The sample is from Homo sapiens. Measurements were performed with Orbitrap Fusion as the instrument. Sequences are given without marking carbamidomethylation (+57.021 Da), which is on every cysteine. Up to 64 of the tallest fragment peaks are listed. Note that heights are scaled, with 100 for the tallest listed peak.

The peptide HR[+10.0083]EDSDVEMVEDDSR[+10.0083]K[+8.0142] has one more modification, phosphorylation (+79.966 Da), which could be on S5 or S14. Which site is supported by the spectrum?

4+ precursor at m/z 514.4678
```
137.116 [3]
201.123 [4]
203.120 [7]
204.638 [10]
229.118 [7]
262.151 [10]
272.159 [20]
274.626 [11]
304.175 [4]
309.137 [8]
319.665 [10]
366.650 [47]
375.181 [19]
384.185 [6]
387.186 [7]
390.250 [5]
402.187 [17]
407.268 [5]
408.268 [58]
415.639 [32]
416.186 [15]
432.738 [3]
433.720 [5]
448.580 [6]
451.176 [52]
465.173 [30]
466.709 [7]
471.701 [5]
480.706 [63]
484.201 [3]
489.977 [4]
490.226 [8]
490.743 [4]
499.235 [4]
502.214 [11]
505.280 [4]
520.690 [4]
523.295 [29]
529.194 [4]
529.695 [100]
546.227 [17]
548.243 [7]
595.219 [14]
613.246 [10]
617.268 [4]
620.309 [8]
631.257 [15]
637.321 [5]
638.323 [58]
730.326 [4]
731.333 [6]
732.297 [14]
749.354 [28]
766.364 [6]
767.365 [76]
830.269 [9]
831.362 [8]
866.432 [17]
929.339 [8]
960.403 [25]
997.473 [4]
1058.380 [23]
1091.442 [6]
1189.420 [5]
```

The modification is assigned to S5: HR[+10.0083]EDS[+79.9663]DVEMVEDDSR[+10.0083]K[+8.0142]. b8++ at 529.695, y5 at 638.323 and y6 at 767.365 will fit S5 but will not fit S14.

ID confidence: 0.99
Assigned peaks: 408.268: y3, 204.638: y3++, 523.295: y4, 262.151: y4++, 638.323: y5, 319.665: y5++, 767.365: y6, 384.185: y6++, 866.432: y7, 433.720: y7++, 997.473: y8, 499.235: y8++, 304.175: b2, 548.243: b4, 274.626: b4++, 830.269: b6, 415.639: b6++, 929.339: b7, 465.173: b7++, 1058.380: b8, 529.695: b8++, 1189.420: b9, 595.219: b9++, 137.116: y1-H2O, 505.280: y4-H2O, 620.309: y5-H2O, 749.354: y6-H2O, 375.181: y6-H2O++, 617.268: b5-H3PO4, 309.137: b5-H3PO4++, 732.297: b6-H3PO4, 366.650: b6-H3PO4++, 831.362: b7-H3PO4, 960.403: b8-H3PO4, 480.706: b8-H3PO4++, 520.690: b8-H2O++, 1091.442: b9-H3PO4, 546.227: b9-H3PO4++, 489.977: prec-H3PO4++++, 201.123: internal VE-CO, 229.118: internal VE, 484.201: internal DDSR[+10.0083], 490.226: prec-H3PO4++++ isotope